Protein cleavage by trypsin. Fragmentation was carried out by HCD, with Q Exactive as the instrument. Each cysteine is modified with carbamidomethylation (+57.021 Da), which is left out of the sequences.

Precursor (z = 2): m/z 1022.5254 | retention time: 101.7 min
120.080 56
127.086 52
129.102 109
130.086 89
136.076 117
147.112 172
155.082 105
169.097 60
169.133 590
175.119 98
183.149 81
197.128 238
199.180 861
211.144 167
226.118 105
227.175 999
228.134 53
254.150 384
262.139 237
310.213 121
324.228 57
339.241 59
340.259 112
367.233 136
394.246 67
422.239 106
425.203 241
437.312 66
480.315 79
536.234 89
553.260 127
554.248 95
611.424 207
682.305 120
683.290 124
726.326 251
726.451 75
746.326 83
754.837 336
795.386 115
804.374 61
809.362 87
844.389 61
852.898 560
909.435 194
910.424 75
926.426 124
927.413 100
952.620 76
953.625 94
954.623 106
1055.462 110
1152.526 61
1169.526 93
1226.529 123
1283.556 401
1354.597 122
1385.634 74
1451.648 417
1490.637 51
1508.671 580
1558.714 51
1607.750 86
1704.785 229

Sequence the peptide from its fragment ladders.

The neutral mass is 2043.036 Da for the 2+ precursor at m/z 1022.5254.

y fragments, read from the C-terminus, starting with one water and one proton (19.018):
y1 147.112: +128.094 = K
y2 262.139: +115.027 = D
y3 425.203: +163.064 = Y
y4 553.260: +128.057 = Q
y5 682.305: +129.045 = E
y6 795.386: +113.081 = L/I
y7 926.426: +131.040 = M
y8 1055.462: +129.036 = a gap consistent with E
y10 1226.529: +171.067 = a gap that fits G + N (order open)
y11 1283.556: +57.027 = G
y12 1354.597: +71.041 = A
y13 1451.648: +97.051 = P
y14 1508.671: +57.023 = G
y15 1607.750: +99.079 = V
y16 1704.785: +97.035 = P
From the final y ion to the whole peptide (MH+): 339.26 = a stretch of undetermined residues

The b series goes from the N-terminus, and its starting value is a proton (1.007):
b2 227.175: +226.168 = a gap consistent with L/I + L/I
b3 340.259: +113.084 = L/I
b4 437.312: +97.053 = P

These steps get as far as [gap 226.168]LPVGPAG[gap 171.067][gap 129.036]MLEQYDK, leaving the gaps open. Mass does not tell L from I, so L stands for either.

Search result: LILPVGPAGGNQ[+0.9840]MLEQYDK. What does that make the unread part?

The gap of 226.168 is LI, calculated 226.168.
The gap of 171.067 is GN, calculated 171.064.
The gap of 129.036 is Q[+0.9840], calculated 129.043.
Total: 2043.035 Da calculated, 2043.036 Da from the precursor.

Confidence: probable
Also possible: LILPVGPAGGN[+0.9840]QMLEQYDK - outside chance
Labelled peaks, taking the likeliest candidate: 147.112 y1 +K, 262.139 y2 +D, 425.203 y3 +Y, 553.260 y4 +Q, 682.305 y5 +E, 795.386 y6 +L, 926.426 y7 +M, 1055.462 y8 +Q[+0.9840], 1169.526 y9 +N, 1226.529 y10 +G, 1283.556 y11 +G, 1354.597 y12 +A, 1451.648 y13 +P, 726.326 y13²⁺, 1508.671 y14 +G, 754.837 y14²⁺, 1607.750 y15 +V, 804.374 y15²⁺, 1704.785 y16 +P, 852.898 y16²⁺, 909.435 y17²⁺ +L, 227.175 b2 +LI, 340.259 b3 +L, 437.312 b4 +P, 129.102 y1-H2O, 130.086 y1-NH3, 536.234 y4-NH3, 746.326 y14-NH3²⁺, 844.389 y16-NH3²⁺, 199.180 a2, 127.086 internal GP-CO, 155.082 internal GP, 169.097 internal PA, 169.133 internal PV-CO, 183.149 internal LP-CO, 197.128 internal PV, 211.144 internal LP, 226.118 internal GPA, 254.150 internal PVG, 310.213 internal LPV, 324.228 internal ILP, 367.233 internal LPVG, 422.239 internal PVGPA, 136.076 imm Y